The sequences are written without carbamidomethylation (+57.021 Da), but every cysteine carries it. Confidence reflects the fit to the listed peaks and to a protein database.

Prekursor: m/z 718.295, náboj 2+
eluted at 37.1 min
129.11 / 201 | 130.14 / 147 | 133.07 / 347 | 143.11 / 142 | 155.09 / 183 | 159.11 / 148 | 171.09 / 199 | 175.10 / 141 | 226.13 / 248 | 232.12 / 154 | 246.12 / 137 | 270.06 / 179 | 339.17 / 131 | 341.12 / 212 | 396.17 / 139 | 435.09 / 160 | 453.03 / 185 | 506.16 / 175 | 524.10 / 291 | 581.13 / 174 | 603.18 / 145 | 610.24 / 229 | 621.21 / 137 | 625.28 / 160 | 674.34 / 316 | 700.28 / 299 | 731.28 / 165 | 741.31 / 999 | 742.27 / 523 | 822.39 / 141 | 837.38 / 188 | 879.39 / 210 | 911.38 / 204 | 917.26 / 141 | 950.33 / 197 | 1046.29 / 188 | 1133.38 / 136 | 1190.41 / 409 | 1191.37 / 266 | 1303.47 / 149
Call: KPDCDDWESGLN
Confidence: almost certain
Formula: C59H86N16O24S
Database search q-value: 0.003
Organism: Homo sapiens
Specificity: one end was not made by the enzyme
Order taken from the database: K1-P2, C4-D6
Assigned peaks: 133.07 y(1), 246.12 y(2), 226.13 b(2), 341.12 b(3), 731.28 b(6), 917.26 b(7), 1046.29 b(8), 1133.38 b(9), 1190.41 b(10), 1303.47 b(11), 159.11 W immonium, 1191.37 b(10) isotope

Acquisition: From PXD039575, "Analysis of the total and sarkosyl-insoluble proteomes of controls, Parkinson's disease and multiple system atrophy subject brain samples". Sample source (organism): Homo sapiens. Experimental condition: material: post-mortem brain tissue. Proteolytic enzyme: trypsin. Measured on Orbitrap Fusion Lumos (HCD). Low-resolution MS/MS; allow 0.5 m/z on fragment masses.